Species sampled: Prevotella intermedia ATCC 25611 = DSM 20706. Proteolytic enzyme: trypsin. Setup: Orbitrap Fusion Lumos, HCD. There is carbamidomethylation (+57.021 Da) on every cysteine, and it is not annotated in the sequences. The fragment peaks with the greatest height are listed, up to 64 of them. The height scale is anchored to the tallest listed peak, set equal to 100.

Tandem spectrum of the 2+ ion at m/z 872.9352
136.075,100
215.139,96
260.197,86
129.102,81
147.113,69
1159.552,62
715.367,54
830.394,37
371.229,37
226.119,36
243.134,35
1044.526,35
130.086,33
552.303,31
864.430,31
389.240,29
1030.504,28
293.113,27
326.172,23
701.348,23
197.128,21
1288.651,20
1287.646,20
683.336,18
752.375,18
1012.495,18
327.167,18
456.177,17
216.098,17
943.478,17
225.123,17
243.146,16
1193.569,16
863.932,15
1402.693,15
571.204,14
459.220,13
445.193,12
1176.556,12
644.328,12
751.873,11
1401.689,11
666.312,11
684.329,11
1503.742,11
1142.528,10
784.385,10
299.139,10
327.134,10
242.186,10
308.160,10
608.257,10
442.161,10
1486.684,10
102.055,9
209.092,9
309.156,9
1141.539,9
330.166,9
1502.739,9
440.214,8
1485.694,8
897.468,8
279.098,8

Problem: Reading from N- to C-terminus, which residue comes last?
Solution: Lysine, symbol K.

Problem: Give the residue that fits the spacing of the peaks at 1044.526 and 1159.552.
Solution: Gap of 115.026 observed, consistent with residue mass 115.027 for aspartate (D).

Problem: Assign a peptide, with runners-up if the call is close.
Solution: ELTNKDTIDYYEIK (prob. 99%)

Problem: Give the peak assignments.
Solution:
136.075 → imm(Y)
215.139 → a2
260.197 → y2
129.102 → y1-H2O
147.113 → y1
1159.552 → y9
715.367 → y5
830.394 → y6
371.229 → y3-H2O
243.134 → b2
1044.526 → y8
130.086 → y1-NH3
552.303 → y4
864.430 → p-NH3^2
389.240 → y3
1030.504 → b9
293.113 → int. YE
326.172 → b3-H2O
701.348 → b6
1288.651 → y10 13C
1287.646 → y10
683.336 → b6-H2O
752.375 → y12^2 13C
1012.495 → b9-H2O
456.177 → int. YYE
216.098 → int. TN
943.478 → y7
225.123 → b2-H2O
243.146 → int. NK
1193.569 → b10
863.932 → p-H2O^2
1402.693 → y11 13C
571.204 → int. DYYE
459.220 → int. TNKD
445.193 → int. DTID
644.328 → y10^2
751.873 → y12^2
1401.689 → y11
1503.742 → y12 13C
1142.528 → y9-NH3
784.385 → b7-H2O
299.139 → int. YY-CO
327.134 → int. YY
242.186 → y2-H2O
442.161 → int. DYY
102.055 → a1
1141.539 → y9-H2O
330.166 → int. DTI
1502.739 → y12
440.214 → b4-H2O
897.468 → b8-H2O
279.098 → int. DY

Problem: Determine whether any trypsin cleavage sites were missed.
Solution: 1, located after K5.

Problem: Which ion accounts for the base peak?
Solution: The peak at m/z 136.075 comes from imm(Y), that is, the immonium ion of tyrosine.